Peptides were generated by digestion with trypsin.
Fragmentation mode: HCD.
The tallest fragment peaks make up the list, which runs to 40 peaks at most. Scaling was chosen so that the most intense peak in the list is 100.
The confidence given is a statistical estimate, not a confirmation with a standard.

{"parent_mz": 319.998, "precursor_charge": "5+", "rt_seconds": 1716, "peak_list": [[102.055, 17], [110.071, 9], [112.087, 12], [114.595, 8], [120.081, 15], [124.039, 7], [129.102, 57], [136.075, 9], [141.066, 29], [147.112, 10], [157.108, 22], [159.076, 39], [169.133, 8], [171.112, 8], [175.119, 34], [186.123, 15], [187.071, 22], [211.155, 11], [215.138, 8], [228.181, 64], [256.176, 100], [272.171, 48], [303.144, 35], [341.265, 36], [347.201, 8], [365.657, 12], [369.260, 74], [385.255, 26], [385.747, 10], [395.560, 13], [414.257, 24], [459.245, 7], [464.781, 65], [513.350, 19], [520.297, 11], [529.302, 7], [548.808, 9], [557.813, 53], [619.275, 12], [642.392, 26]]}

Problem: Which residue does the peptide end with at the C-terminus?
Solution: Arginine [R].

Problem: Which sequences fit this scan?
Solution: RVLLGETGKEKLPR [0.99]

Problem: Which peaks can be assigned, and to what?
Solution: 256.176 = b2 | 369.260 = b3 | 464.781 = y8(2+) | 228.181 = a2 | 557.813 = y10(2+) | 272.171 = y2 | 159.076 = internal TG | 341.265 = a3 | 175.119 = y1 | 141.066 = internal TG-H2O | 385.255 = y3 | 642.392 = y5 | 414.257 = y7(2+) | 157.108 = y1-H2O | 187.071 = internal GE | 513.350 = y4 | 102.055 = imm. E | 120.081 = b2-NH3(2+) | 186.123 = internal GK | 112.087 = imm. R-NH3 | 520.297 = y9-H2O(2+) | 385.747 = y6(2+) | 548.808 = y10-H2O(2+) | 171.112 = internal LG | 529.302 = y9(2+)